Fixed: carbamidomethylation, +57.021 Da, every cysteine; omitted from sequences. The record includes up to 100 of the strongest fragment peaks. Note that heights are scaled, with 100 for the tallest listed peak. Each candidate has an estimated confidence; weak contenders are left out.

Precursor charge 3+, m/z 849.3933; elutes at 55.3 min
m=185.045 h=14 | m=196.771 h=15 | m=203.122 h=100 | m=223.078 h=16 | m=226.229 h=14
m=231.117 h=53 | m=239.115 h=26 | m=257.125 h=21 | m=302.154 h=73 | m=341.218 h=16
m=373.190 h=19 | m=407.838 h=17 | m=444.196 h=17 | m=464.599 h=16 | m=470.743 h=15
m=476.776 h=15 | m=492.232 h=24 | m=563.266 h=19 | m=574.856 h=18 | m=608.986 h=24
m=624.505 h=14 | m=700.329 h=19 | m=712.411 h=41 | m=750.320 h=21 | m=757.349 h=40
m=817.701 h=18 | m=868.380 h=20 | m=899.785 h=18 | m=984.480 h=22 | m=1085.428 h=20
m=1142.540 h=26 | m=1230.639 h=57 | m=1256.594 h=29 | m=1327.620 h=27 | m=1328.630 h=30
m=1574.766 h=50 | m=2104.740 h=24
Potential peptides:
* MVAAATSNLCEAANASVQGHASEEK (90%)
Calculated mass: 2545.1537 Da
Matched intensity: 52%
Backbone bonds with an ion: 11 of 24
Ions assigned:
y4	492.23
y5	563.27
y6	700.33
y7	757.35
y9	984.48
y11	1142.54
y12	1256.59
y13	1327.62
b2	231.12
b3	302.15
b4	373.19
y8-NH3	868.38
a2	203.12
internal AAN	257.13
y13 M+1	1328.63

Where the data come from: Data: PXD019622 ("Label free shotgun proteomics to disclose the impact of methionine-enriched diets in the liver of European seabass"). Organism: Dicentrarchus labrax. Conditions of this sample: material: liver; time: 85 days of feeding. Digestion was done with trypsin. MS instrument: Q Exactive.